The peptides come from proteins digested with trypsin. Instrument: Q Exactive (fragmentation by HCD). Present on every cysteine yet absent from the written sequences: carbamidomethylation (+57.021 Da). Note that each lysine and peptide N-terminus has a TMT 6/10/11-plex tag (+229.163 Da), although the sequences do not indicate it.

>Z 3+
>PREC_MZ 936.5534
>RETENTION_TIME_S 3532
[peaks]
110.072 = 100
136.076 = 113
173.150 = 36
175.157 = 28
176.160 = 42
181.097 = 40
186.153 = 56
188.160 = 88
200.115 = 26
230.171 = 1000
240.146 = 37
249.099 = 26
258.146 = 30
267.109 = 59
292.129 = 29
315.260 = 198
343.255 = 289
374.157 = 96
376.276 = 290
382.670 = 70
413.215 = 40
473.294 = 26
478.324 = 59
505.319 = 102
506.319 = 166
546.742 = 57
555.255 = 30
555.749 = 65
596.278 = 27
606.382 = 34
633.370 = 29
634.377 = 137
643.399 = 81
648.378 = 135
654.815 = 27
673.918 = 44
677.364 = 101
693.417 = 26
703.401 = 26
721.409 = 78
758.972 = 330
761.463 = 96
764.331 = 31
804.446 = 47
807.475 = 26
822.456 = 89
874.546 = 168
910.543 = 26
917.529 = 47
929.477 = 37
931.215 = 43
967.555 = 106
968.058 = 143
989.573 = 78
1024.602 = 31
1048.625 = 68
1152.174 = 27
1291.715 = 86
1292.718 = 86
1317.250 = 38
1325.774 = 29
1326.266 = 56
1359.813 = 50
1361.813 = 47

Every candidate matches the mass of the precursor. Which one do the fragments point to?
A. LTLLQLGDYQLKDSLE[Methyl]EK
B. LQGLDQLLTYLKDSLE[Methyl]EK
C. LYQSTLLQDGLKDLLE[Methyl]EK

Choose C, LYQSTLLQDGLKDLLE[Methyl]EK. Compare the matched b and y ions: 6 for A, 6 for B and 17 for C.

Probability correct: 0.90
Fragment ions: 376.276 y1; 505.319 y2; 648.378 y3; 761.463 y4; 874.546 y5; 989.573 y6; 673.918 y7^2+; 758.972 y9^2+; 343.255 b1; 506.319 b2; 634.377 b3; 721.409 b4; 822.456 b5; 1048.625 b7; 1291.715 b9; 967.555 b13^2+; 1152.174 b16^2+; 807.475 y10-H2O^2+; 703.401 b4-H2O; 804.446 b5-H2O; 917.529 b6-H2O; 315.260 a1; 478.324 a2; 606.382 a3; 693.417 a4; 292.129 internal-YQ; 473.294 internal-KD; 643.399 internal-DGLK; 136.076 immonium Y; 230.171 intact tag; 968.058 b13^2+ iso1; 1292.718 b9 iso1